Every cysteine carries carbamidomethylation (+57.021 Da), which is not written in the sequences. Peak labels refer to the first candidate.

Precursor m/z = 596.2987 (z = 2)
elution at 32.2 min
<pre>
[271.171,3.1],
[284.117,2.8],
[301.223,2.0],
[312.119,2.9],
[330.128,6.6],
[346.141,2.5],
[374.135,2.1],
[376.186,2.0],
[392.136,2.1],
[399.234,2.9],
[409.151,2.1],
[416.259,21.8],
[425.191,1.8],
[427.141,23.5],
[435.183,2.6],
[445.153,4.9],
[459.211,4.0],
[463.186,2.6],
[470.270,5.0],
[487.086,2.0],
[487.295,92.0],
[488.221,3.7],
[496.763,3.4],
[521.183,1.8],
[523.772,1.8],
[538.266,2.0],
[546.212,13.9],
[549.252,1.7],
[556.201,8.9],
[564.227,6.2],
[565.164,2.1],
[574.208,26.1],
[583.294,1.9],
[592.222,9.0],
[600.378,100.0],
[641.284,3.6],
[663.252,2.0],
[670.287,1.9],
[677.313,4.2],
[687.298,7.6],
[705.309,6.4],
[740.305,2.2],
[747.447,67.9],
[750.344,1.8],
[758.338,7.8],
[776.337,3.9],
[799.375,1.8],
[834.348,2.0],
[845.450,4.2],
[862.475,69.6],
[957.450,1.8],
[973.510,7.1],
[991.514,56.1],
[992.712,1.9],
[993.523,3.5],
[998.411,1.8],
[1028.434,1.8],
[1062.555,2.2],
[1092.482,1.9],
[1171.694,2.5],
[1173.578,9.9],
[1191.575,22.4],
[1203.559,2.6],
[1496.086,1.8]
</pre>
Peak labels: [(600.378, "y5"), (487.295, "y4"), (862.475, "y7"), (747.447, "y6"), (991.514, "y8"), (574.208, "b5-H2O"), (427.141, "b4-H2O"), (416.259, "y3"), (592.222, "b5"), (758.338, "b7-H2O"), (687.298, "b6-H2O"), (973.510, "y8-H2O"), (330.128, "b3"), (705.309, "b6"), (564.227, "a5"), (470.270, "y4-NH3"), (445.153, "b4"), (845.450, "y7-NH3"), (677.313, "a6"), (776.337, "b7"), (271.171, "y2-NH3"), (399.234, "y3-NH3"), (312.119, "b3-H2O"), (1062.555, "y9"), (376.186, "internal DFL")]
ID: EAEDFLAQLR - very high
Calculated monoisotopic mass: 1190.5932 Da
Precursor error: -8.6 ppm
Bonds covered: 7 of 9
From protein: CRAL-TRIO domain-containing protein (PDIGIT_LOCUS11619, A0A9W4UM46)
Precursor neutral mass: 1190.583 Da

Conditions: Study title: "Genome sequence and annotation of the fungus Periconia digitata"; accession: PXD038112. The sample analysed here came from Periconia digitata. Recorded for this sample: strain: Y3 (CNCM I-4278); material: mycelium. Protease for the digest: trypsin. Instrument: timsTOF Pro.